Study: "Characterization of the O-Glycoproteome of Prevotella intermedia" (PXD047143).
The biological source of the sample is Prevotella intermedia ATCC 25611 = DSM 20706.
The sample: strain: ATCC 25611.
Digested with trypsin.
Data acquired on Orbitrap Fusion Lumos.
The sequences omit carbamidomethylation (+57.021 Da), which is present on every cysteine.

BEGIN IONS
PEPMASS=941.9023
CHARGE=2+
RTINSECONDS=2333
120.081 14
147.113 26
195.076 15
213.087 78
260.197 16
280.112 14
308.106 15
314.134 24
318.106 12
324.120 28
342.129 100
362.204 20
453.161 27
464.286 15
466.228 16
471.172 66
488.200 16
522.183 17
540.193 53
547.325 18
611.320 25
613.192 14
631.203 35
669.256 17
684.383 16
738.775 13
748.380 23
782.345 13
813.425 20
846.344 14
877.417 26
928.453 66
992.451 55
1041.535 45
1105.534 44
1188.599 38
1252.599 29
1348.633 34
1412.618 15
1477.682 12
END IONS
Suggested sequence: [Delta:H(2)C(2)]-EGEECFIDEHM[Oxidation]GFIK, probability 85%
Monoisotopic mass: 1881.7913 Da; Error: -0.7 ppm; Explained intensity: 83%; Bonds covered: 13 of 14; Residues the ladder does not order: E1-G2
Ion assignments: 120.081 imm F | 147.113 y1 | 195.076 b2-H2O | 213.087 b2 | 260.197 y2 | 280.112 CF-CO internal | 308.106 CF internal | 314.134 a3 | 324.120 b3-H2O | 342.129 b3 | 453.161 b4-H2O | 464.286 y4 | 471.172 b4 | 547.325 y5-CH4SO | 611.320 y5 | 613.192 b5-H2O | 631.203 b5 | 684.383 y6-CH4SO | 738.775 b12++ | 748.380 y6 | 813.425 y7-CH4SO | 877.417 y7 | 928.453 y8-CH4SO | 992.451 y8 | 1041.535 y9-CH4SO | 1105.534 y9 | 1188.599 y10-CH4SO | 1252.599 y10 | 1348.633 y11-CH4SO | 1477.682 y12-CH4SO